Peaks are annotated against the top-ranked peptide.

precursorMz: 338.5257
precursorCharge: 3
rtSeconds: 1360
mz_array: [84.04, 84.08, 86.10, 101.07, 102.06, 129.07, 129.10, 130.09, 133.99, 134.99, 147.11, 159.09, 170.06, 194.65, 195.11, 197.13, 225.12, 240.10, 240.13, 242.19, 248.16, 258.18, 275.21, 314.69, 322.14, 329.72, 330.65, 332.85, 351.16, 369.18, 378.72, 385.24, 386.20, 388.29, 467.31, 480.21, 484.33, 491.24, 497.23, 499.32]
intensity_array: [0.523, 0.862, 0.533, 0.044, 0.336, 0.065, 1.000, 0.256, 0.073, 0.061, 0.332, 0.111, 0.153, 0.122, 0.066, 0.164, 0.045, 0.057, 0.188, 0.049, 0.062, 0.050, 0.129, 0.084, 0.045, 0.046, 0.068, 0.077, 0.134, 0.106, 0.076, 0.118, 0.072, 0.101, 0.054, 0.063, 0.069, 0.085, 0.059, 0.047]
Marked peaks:
147.11: y(1)
275.21: y(2)
388.29: y(3)
194.65: y(3)++
240.13: b(2)
369.18: b(3)
497.23: b(4)
129.10: y(1)-H2O
130.09: y(1)-NH3
258.18: y(2)-NH3
499.32: y(4)-H2O
314.69: y(5)-NH3++
378.72: y(6)-H2O++
351.16: b(3)-H2O
480.21: b(4)-NH3
84.04: a(1)
332.85: parent-NH3+++
242.19: internal LK
386.20: internal KEQ
84.08: imm K-NH3
86.10: imm L/I
101.07: imm Q
102.06: imm E
Matches: {"(pyro)-QKEQELKK": "confident"}
Modified residues: cyclisation to pyroglutamate on the N-terminus
Monoisotopic mass: 1012.5553 Da
Bond coverage: 6 of 7
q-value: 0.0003
Taxon: Saccharomyces cerevisiae
Order not shown by the fragments: Q1-K2

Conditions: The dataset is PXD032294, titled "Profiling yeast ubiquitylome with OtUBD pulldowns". Taxonomy: Saccharomyces cerevisiae. Conditions of this sample: material: whole cell lysate, affinity pulldown eluate; medium: YPD; time: mid-exponential phase. Proteins were digested with trypsin. Recorded on Q Exactive.